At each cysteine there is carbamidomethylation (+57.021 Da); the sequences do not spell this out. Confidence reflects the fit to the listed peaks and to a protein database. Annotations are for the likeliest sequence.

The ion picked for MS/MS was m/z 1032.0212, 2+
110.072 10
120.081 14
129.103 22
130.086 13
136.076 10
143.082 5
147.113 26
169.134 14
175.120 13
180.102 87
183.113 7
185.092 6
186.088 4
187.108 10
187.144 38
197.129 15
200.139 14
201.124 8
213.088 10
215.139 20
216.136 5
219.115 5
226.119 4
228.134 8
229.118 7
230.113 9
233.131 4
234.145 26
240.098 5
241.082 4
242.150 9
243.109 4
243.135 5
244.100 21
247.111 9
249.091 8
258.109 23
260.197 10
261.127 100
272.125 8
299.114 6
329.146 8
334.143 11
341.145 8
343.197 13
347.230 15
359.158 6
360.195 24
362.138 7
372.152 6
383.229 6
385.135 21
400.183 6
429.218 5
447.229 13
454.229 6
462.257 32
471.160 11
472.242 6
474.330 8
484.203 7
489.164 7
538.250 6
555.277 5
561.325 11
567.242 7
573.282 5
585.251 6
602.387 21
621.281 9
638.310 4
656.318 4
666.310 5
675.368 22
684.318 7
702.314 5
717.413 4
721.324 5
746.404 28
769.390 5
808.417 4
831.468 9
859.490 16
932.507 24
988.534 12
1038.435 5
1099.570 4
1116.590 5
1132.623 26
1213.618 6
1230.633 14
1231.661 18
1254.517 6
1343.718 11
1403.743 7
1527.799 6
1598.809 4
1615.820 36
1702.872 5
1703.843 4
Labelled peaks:
- y1-18, 129.103
- y1-17, 130.086
- y1, 147.113
- a2, 187.144
- b2-18, 197.129
- b2, 215.139
- y2-18, 216.136
- y2, 234.145
- NVD internal, 329.146
- QET-18 internal, 341.145
- b3, 343.197
- y3, 347.230
- QET internal, 359.158
- NQE internal, 372.152
- ANVD internal, 400.183
- b4-18, 454.229
- y4, 462.257
- b4, 472.242
- b5-18, 555.277
- y5, 561.325
- y6, 675.368
- b6-18, 702.314
- y7, 746.404
- y8, 859.490
- y9, 988.534
- y10-17, 1099.570
- y10, 1116.590
- y11-17, 1213.618
- y11, 1230.633
- y12, 1343.718
- y14-64, 1527.799
Best match: TLQETM[Oxidation]INQELANVDLSK (prob. 99%)
PTMs: oxidation on M6; Calculated mass: 2062.0252 Da; Mass error: +1.3 ppm; Share of listed intensity explained: 34%; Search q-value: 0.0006; From protein: WASH complex subunit 3 isoform X1 (LOC113497180, A0A7E5VVM7); Precursor neutral mass: 2062.028 Da

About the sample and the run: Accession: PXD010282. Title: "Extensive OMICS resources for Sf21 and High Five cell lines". Organisms in this study: Spodoptera frugiperda and Trichoplusia ni. The sample: strain: Sf21; material: cells; extract: tryptic peptides, high pH reversed-phase prefractionated; method: MaxQuant Andromeda peak list, HCD FTMS. The digesting enzyme was trypsin. Peaks come from MaxQuant's processed lists, in which most multiply charged fragments are given as 1+.